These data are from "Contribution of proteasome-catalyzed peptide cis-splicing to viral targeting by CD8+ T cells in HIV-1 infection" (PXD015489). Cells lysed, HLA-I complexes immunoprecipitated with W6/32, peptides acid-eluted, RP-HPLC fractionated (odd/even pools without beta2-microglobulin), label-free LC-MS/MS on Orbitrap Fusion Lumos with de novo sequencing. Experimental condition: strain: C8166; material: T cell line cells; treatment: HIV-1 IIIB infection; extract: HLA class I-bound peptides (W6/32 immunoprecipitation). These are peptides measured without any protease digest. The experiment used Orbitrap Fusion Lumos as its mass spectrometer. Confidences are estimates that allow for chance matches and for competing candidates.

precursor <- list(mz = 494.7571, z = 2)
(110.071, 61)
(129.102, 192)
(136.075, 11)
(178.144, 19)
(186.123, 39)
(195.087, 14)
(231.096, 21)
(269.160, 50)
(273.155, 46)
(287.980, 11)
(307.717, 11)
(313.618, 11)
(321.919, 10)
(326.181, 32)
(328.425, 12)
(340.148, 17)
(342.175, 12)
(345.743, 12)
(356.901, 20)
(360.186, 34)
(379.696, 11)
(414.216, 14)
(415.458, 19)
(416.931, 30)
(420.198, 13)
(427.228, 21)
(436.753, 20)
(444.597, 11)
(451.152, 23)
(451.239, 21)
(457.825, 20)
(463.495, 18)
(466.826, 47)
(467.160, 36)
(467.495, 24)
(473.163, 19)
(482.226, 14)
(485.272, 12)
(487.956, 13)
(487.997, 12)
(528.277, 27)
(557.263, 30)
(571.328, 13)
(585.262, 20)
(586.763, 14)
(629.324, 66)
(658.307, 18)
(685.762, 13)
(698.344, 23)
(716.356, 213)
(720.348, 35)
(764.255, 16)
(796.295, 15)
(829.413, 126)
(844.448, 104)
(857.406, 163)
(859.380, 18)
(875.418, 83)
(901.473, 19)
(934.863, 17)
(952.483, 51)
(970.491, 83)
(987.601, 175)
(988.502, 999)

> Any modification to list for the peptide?
No reportable modification.

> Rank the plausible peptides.
SGKSTTTGHL
Confidence: 0.99
Close rivals: none close

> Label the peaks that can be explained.
y_2 (269.160) | y_3 (326.181) | y_4 (427.228) | y_5 (528.277) | y_6 (629.324) | y_7 (716.356) | y_8 (844.448) | y_9 (901.473) | y_9^2+ (451.239) | b_3 (273.155) | b_4 (360.186) | b_8 (720.348) | b_9 (857.406) | y_7-18 (698.344) | y_8-17^2+ (414.216) | b_4-18 (342.175) | b_9-18^2+ (420.198) | a_9 (829.413) | precursor (988.502) | H immonium (110.071)

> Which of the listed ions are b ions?
b3, b4, b8 and b9.